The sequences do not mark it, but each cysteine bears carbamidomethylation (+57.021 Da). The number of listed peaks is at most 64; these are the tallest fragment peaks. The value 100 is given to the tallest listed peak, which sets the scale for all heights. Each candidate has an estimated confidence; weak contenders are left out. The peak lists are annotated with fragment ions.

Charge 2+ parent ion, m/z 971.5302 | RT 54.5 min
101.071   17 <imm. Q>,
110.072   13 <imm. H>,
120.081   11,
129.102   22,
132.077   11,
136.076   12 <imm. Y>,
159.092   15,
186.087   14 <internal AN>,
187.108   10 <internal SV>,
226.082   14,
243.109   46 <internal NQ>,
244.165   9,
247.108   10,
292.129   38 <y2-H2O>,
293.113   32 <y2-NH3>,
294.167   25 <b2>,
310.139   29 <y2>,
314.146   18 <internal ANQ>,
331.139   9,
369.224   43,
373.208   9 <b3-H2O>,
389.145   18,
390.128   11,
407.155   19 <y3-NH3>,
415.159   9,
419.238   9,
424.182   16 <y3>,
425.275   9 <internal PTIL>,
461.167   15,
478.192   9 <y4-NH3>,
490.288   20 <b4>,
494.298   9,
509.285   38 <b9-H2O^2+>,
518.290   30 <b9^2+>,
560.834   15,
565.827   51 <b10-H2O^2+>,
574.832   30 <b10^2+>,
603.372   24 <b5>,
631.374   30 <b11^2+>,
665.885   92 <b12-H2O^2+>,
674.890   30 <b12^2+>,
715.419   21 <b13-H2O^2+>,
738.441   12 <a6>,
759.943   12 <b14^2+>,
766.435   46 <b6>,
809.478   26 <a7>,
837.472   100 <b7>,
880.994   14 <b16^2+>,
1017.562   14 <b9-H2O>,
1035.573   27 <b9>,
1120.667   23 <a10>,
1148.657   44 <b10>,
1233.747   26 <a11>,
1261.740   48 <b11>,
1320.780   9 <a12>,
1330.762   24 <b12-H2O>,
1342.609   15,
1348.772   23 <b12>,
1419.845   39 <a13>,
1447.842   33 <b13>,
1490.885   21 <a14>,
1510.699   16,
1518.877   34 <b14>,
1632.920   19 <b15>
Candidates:
#1 RHPVLYAPTILSVANQY (firm, 99%)
Modified residues: none; Elemental formula: C90H140N24O24; Backbone bonds with an ion: 13 of 16; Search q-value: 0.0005; Precursor neutral mass: 1941.046 Da; Cleavage: one end was not made by the enzyme

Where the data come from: Protein cleavage by trypsin. For these measurements the instrument was Q Exactive HF-X.